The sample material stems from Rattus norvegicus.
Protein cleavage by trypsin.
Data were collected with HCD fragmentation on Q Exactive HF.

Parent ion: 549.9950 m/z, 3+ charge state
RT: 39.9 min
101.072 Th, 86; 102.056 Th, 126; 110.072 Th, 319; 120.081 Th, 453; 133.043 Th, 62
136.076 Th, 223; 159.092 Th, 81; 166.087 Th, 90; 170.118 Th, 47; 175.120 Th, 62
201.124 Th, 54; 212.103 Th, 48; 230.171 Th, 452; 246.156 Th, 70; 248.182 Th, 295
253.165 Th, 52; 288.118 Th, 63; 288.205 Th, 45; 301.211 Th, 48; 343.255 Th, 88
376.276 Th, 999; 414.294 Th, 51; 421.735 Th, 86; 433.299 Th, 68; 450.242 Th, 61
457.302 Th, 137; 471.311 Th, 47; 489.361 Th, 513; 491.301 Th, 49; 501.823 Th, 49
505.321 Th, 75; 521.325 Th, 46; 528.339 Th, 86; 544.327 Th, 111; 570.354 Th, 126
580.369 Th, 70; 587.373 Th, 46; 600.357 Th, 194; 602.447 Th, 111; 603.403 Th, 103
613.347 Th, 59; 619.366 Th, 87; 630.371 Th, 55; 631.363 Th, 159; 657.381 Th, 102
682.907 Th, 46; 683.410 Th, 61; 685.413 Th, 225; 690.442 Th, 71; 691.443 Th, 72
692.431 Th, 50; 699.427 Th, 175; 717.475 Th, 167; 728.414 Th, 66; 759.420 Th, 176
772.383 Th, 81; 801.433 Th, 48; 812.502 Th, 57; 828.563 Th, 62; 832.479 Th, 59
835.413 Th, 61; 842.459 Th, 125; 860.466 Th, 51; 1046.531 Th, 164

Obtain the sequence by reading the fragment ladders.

Precursor (3+) at m/z 549.9950: neutral mass 1646.963 Da.

y ions, from the C-terminus, starting at water plus a proton (19.018):
y1 376.276: +357.258 = K(+229.16)
y2 489.361: +113.085 = L/I
y3 602.447: +113.086 = L/I
y4 717.475: +115.028 = D
MH+ minus the last y ion: 930.50 = unidentified residues

The b ions, taken from the N-terminus, build up from a proton (1.007):
b1 343.255: +342.248 = L/I with the terminal +229.16
b2 457.302: +114.047 = N
b3 544.327: +87.025 = S
b4 631.363: +87.036 = S
b5 759.420: +128.057 = Q
b6 860.466: +101.046 = T
b 1046.531: +186.065 = a gap that fits W, or A + D, or E + G (order open)
What is left from the last b ion to MH+ less water: 583.43 = unidentified residues

Across the two ladders, b 860.466 to the complement of y 717.475: 71.04 = A

Matched to (tmt)-LNSSQTADLLK(tmt), 1646.961 Da calc. These steps cannot tell L from I.

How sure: secure, 99%
What each peak is:
- 101.072: Q immonium
- 230.171: tag ion
- 288.118: internal TAD
- 343.255: b_1
- 376.276: y_1
- 457.302: b_2
- 489.361: y_2
- 544.327: b_3
- 602.447: y_3
- 613.347: b_4-H2O
- 631.363: b_4
- 717.475: y_4
- 759.420: b_5
- 832.479: a_6
- 842.459: b_6-H2O
- 860.466: b_6
- 1046.531: b_8